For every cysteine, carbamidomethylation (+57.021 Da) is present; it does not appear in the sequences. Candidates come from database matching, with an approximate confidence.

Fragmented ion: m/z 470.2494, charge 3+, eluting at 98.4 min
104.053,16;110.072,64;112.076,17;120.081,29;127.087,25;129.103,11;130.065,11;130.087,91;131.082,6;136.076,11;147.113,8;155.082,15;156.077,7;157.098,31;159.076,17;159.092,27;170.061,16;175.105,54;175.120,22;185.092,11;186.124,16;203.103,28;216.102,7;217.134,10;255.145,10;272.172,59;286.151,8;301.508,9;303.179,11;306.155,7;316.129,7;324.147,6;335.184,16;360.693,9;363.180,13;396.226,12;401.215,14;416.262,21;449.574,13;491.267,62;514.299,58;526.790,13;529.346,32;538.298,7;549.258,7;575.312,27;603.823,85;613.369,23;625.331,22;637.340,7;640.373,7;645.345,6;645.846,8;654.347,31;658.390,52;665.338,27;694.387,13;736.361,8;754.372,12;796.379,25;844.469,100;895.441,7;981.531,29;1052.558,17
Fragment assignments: 175.12 = y1 +R, 303.18 = y2 +Q, 416.26 = y3 +L, 529.35 = y4 +L, 658.39 = y5 +E, 844.47 = y6 +W, 981.53 = y7 +H, 491.27 = y7++, 1052.56 = y8 +A, 526.79 = y8++, 575.31 = y9++ +P, 603.82 = y10++ +G, 654.35 = y11++ +T, 203.10 = b2 +TT, 286.15 = y2-NH3, 640.37 = y5-H2O, 645.35 = y11-H2O++, 185.09 = b2-H2O, 175.11 = a2, 127.09 = int. GP-CO, 131.08 = int. TG-CO, 155.08 = int. GP, 159.08 = int. TG, 306.16 = int. PAH, 316.13 = int. WE, 324.15 = int. HW, 363.18 = int. GPAH, 110.07 = immonium H, 159.09 = immonium W, 645.85 = y11-H2O++ M+1
Possible identities: {"TTGPAHWELLQR": 0.99}
Formula: C63H97N19O18; Calculated monoisotopic mass: 1407.7259 Da; Mass error: +0.3 ppm; Bond coverage: 11 of 11; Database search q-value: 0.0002; Observed mass: 1407.726 Da; Peptide ends: one end was not made by the enzyme

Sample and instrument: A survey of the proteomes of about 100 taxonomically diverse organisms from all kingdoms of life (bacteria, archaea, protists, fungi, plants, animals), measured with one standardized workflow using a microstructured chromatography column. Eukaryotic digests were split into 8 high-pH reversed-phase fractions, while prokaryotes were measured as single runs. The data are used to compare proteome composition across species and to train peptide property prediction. Sample details: organism: Gallus gallus; fraction: high-pH fraction 7. The protease here was trypsin. MS2 spectra: HCD, acquired on Q Exactive.